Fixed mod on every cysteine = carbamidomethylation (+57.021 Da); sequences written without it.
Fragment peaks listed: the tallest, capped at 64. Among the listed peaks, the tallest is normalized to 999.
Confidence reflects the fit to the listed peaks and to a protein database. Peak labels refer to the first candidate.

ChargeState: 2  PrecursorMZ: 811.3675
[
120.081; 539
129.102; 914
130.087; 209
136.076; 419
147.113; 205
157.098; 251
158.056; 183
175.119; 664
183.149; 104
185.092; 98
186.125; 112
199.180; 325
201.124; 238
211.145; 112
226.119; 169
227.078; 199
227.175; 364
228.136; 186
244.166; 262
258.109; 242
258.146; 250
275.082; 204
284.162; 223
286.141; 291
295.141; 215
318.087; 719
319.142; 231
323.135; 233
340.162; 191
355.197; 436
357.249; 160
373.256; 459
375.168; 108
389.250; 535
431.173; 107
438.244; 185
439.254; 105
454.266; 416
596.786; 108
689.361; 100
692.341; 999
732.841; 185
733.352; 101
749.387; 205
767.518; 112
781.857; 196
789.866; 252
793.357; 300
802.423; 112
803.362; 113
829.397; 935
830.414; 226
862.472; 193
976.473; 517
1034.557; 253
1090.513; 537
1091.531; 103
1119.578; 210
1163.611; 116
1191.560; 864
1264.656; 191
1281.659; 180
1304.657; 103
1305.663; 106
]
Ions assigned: y1 (175.119); y3 (389.250); y6 (692.341); y7 (829.397); y8 (976.473); y9 (1090.513); y10 (1191.560); y12++ (732.841); b1 (158.056); b2 (318.087); b3 (431.173); int(CLT) (375.168); imm(F) (120.081)
Top hit: (carb)-NCLTNFHGMDLTR [high]
Modifications: carbamylation on the N-terminus | Elemental formula: C66H104N22O22S2 | Monoisotopic mass: 1620.7137 Da | Precursor mass error: +4.2 ppm | Intensity explained: 38% | Bonds covered: 9 of 12 | Observed mass: 1620.720 Da | Residues whose order the peaks leave open: G8-D10, L11-T12

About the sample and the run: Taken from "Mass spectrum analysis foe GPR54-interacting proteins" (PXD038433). This one is from Mus musculus. The sample: strain: RAW264.7; material: macrophage cell line whole-cell lysate; time: 20 minutes; extract: anti-Gpr54 immunoprecipitation, on-bead tryptic digest. Proteins were subjected to digestion with trypsin. The instrument was Q Exactive, and the fragmentation method was HCD.